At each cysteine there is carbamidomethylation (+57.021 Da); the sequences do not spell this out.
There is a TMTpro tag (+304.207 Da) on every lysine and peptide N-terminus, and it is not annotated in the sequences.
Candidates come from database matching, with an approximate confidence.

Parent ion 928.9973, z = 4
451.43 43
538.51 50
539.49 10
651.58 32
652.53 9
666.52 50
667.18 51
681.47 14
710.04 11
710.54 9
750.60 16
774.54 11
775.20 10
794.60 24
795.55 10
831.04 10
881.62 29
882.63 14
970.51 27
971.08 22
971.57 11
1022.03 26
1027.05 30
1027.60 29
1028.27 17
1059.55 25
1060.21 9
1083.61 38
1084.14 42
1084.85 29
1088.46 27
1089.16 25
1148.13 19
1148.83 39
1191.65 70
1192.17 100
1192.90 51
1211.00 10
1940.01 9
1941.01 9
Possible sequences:
#1 EISCDSGLGCQDTLVLIESGPQVSLVLSK | high
Molecular formula: C147[13C]14H272N36[15N]4O54S2
Calculated mass: 3711.9560 Da
Precursor mass error: +1.1 ppm
Matched intensity: 48%
Bond coverage: 10 of 28
Source protein: CD177 molecule (CD177, F7H098)
Organism: Macaca mulatta
Residues whose order the peaks leave open: E1-C4, D5-V15, G20-L25
Annotated peaks:
451.43: y(1)
538.51: y(2)
539.49: y(2) iso1
651.58: y(3)
652.53: y(3) iso1
666.52: y(10)^2
710.04: y(11)^2
750.60: y(4)
774.54: y(12)^2
794.60: b(4)
795.55: b(4) iso1
831.04: y(13)^2
881.62: a(5)
970.51: b(15)^2
1027.05: b(16)^2
1083.61: b(17)^2
1148.13: b(18)^2
1191.65: b(19)^2
1940.01: b(15)
1941.01: b(15) iso1

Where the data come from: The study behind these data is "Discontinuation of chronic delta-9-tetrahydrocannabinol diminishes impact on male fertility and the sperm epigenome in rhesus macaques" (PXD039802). The sample was taken from Macaca mulatta. Recorded for this sample: run type: fraction series; material: seminal fluid; mixed conditions: pre-THC, moderate THC, heavy THC and post-discontinuation samples plus pooled reference. The proteins were cleaved with trypsin. Analysis was carried out on Orbitrap Fusion. Expect fragment mass errors of up to 0.5 m/z.